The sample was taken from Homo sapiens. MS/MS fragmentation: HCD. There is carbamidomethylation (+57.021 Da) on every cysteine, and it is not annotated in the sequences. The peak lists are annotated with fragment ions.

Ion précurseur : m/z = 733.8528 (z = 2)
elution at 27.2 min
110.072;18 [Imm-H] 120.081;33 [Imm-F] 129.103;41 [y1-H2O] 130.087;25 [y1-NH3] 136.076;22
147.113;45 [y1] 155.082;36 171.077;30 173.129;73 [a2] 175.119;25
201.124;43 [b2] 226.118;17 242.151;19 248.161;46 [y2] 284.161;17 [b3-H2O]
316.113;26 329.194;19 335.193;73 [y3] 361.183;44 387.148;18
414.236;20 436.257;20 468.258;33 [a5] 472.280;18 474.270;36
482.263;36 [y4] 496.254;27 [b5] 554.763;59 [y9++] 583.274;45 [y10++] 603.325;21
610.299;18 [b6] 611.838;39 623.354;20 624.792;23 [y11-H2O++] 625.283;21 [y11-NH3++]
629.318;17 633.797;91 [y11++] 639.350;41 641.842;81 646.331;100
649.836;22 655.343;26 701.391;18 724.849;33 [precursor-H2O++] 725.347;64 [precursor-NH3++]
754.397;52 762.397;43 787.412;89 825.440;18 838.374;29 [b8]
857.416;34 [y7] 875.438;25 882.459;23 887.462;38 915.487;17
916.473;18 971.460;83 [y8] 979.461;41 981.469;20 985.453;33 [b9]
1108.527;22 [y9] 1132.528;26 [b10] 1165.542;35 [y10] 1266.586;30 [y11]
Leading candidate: SLTGHNNNFFSTK
Confidence in the match: 99%
Mods: none | Elemental formula: C64H95N19O21 | Intensity explained: 51% | Backbone bonds with an ion: 10 of 12 | Protein match: Ficolin-1 (FCN1, O00602) | Location: 247-259 | Precursor neutral mass: 1465.691 Da